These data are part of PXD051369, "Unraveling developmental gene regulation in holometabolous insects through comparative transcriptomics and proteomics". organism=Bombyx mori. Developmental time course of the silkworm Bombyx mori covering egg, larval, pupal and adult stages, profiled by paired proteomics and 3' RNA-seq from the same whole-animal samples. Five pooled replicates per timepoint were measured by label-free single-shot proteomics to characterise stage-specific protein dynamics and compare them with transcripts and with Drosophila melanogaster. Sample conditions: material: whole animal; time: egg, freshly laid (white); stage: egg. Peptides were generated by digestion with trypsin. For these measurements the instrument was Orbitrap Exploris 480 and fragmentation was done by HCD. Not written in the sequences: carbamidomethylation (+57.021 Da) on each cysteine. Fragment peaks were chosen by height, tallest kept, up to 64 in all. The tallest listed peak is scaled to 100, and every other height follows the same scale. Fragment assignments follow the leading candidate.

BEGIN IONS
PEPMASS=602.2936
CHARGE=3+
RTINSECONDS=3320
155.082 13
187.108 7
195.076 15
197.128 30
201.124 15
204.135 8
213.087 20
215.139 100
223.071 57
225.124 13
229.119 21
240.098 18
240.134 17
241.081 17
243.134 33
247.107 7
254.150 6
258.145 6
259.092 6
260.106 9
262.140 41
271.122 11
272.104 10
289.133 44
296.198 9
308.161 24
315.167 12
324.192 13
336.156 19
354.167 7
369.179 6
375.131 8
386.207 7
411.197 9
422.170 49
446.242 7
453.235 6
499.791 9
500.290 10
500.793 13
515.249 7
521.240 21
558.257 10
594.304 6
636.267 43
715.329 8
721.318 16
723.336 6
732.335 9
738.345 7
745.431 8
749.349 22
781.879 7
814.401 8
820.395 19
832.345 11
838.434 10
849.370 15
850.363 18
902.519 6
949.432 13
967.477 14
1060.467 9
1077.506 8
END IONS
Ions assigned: 262.14 is y2 +KD, 422.17 is y3 +C, 521.24 is y4 +V, 636.27 is y5 +D, 749.35 is y6 +L, 820.40 is y7 +A, 949.43 is y8 +E, 732.34 is y12^2, 781.88 is y13^2 +V, 243.13 is b2 +EL, 1060.47 is y9-17, 723.34 is y12-18^2, 225.12 is b2-18, 324.19 is b3-18, 453.24 is b4-18, 838.43 is b7-18, 967.48 is b8-18, 215.14 is a2, 201.12 is int VE-28, 229.12 is int VE, 240.13 is int EK-18, 241.08 is int EE-18, 258.15 is int EK, 259.09 is int EE, 260.11 is int VC, 289.13 is int CK, 375.13 is int DVC, 386.21 is int EKQ, 515.25 is int EEKQ
Best hit: ELVEEKQEALDVCKD
Match confidence: very strong, 99%
Modified residues: only the fixed ones | Formula: C75H125N19O30S | Cleavages seen: 9 of 14 | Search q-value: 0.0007 | Protein: Malate dehydrogenase (692952, A0A8R2C7F7) | Position in protein: 340-354 | Observed mass: 1803.859 Da